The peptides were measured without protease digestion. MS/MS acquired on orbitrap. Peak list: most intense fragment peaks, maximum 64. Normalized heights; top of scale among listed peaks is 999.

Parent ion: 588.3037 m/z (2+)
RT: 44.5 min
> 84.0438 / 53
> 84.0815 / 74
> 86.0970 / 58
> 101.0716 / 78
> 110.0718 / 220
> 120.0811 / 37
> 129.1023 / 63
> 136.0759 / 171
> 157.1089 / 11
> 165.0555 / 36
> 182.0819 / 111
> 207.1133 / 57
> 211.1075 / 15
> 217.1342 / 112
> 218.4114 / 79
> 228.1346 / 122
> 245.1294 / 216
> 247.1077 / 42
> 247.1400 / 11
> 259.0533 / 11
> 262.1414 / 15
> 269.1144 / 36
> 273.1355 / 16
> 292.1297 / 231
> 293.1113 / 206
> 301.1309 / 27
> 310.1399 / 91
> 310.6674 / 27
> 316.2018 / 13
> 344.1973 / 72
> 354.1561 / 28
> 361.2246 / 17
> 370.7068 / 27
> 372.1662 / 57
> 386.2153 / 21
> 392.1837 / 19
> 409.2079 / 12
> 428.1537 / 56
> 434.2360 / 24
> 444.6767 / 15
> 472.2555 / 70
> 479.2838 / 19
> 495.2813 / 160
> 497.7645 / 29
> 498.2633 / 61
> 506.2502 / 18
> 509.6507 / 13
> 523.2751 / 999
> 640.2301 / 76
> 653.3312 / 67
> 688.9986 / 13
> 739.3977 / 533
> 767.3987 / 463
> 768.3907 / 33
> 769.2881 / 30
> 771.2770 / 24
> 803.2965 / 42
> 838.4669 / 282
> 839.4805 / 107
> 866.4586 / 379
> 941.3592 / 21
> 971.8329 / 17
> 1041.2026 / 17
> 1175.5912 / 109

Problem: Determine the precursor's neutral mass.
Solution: First m/z − 1.00728, then × 2: 1174.593 Da.

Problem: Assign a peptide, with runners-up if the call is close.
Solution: RATGHPFVQY
Chance of being right: 99%

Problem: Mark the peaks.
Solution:
mz,ion
523.28,b5
739.40,a7
767.40,b7
866.46,b8
838.47,a8
292.13,y2-H2O
110.07,Imm-H
245.13,int. PF
293.11,y2-NH3
136.08,Imm-Y
495.28,a5
228.13,int. VQ
217.13,int. PF-CO
182.08,y1
1175.59,precursor
310.14,y2
101.07,Imm-Q
344.20,int. PFV
472.26,int. PFVQ
653.33,y5
84.04,Imm-Q-NH3
120.08,Imm-F
497.76,b9^2+
310.67,b6^2+
386.22,b4
392.18,y3-NH3
506.25,b5-NH3
262.14,b5^2+
409.21,y3

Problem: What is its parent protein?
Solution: Mucosa-associated lymphoid tissue lymphoma translocation protein 1 (MALT1, Q9UDY8), residues 149 to 158.

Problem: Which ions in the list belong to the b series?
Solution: b4, b5, b6, b7, b8 and b9.

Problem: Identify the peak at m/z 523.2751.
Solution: It is b5 at m/z 523.2751: the first 5 residues (RATGH), charge 1+.